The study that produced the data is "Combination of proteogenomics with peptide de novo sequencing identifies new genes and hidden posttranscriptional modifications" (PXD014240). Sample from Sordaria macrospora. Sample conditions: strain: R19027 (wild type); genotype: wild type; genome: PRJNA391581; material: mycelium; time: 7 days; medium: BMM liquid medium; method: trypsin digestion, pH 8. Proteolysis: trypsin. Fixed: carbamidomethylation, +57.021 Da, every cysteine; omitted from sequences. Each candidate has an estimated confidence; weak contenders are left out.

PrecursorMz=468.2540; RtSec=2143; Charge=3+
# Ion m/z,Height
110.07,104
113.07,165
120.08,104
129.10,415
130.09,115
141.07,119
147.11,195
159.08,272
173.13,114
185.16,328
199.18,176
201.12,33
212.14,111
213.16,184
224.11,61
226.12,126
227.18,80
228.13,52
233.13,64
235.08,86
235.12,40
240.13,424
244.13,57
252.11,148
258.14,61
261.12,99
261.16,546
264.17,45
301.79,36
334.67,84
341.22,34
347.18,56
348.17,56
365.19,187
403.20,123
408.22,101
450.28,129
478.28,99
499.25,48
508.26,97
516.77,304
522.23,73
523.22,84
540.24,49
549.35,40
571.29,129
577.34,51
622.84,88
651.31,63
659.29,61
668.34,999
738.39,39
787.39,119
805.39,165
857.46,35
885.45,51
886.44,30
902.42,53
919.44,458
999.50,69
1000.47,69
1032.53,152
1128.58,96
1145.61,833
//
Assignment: GTVLLNHPYFNK [almost certain, 99%]
PTMs: none | Share of listed intensity explained: 83% | Cleavages seen: 10 of 11 | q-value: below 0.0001 | Taxon: Sordaria macrospora | Residues the ladder does not order: G1-T2
Ion assignments: y5+ = 668.34 | y9+ = 1145.61 | y2+ = 261.16 | y7+ = 919.44 | b3-H2O+ = 240.13 | y1-H2O+ = 129.10 | int. VL-CO = 185.16 | y8++ = 516.77 | b2+ = 159.08 | y1+ = 147.11 | int. LNH = 365.19 | int. VL = 213.16 | int. LL-CO = 199.18 | y6+ = 805.39 | y8+ = 1032.53 | int. NH = 252.11 | y4+ = 571.29 | y6++ = 403.20 | b2-H2O+ = 141.07 | y1-NH3+ = 130.09 | int. TV-CO = 173.13 | imm. F = 120.08 | y3+ = 408.22 | int. PY = 261.12 | int. LLNH = 478.28 | y8-NH3++ = 508.26 | y9-NH3+ = 1128.58 | y10++ = 622.84 | y5++ = 334.67 | int. LL = 227.18 | int. PYFN = 522.23 | int. PY-CO = 233.13 | y5-NH3+ = 651.31 | int. NH-CO = 224.11 | b3+ = 258.14 | y2-NH3+ = 244.13 | y7-NH3+ = 902.42 | int. LN = 228.13 | int. HP = 235.12 | int. LLN = 341.22 | int. TV = 201.12